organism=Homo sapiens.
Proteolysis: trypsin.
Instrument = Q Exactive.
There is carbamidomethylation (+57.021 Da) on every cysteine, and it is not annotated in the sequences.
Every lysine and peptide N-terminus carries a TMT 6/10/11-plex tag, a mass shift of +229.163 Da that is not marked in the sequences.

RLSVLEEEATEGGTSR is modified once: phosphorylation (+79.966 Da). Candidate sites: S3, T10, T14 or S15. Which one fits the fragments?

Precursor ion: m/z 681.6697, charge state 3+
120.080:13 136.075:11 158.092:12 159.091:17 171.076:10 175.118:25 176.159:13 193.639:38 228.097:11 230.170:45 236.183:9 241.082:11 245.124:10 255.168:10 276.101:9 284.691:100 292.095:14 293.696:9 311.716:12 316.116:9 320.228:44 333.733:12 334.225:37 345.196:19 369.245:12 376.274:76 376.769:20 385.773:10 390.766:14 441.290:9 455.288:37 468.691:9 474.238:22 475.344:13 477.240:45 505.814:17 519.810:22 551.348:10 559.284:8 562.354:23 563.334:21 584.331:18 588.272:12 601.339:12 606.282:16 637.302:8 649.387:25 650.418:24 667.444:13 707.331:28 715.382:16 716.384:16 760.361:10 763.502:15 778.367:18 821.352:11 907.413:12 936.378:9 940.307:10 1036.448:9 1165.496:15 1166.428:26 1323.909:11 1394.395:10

Take y7 at 707.331, y8 at 778.367 and y11 at 1165.496: this evidence fits S3 and not T10. The assignment to S3 agrees with y5 at 477.240, y7 at 707.331 and y8 at 778.367, while the assignment to T14 does not. Fits S3, not S15: y5 at 477.240, y7 at 707.331 and y8 at 778.367. It is on S3, making the peptide RLS(+79.97)VLEEEATEGGTSR.

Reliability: confident, 99%
Labelled peaks: 175.118 y1 +R | 477.240 y5 | 606.282 y6 +E | 707.331 y7 +T | 778.367 y8 +A | 907.413 y9 +E | 1036.448 y10 +E | 1165.496 y11 +E | 193.639 b1(2+) +R | 158.092 y1-17 | 245.124 y2-17 | 588.272 y6-18 | 760.361 y8-18 | 284.691 b3-98(2+) | 667.444 b4-98 | 334.225 b4-98(2+) | 390.766 b5-98(2+) | 455.288 b6-98(2+) | 519.810 b7-98(2+) | 584.331 b8-98(2+) | 230.170 intact tag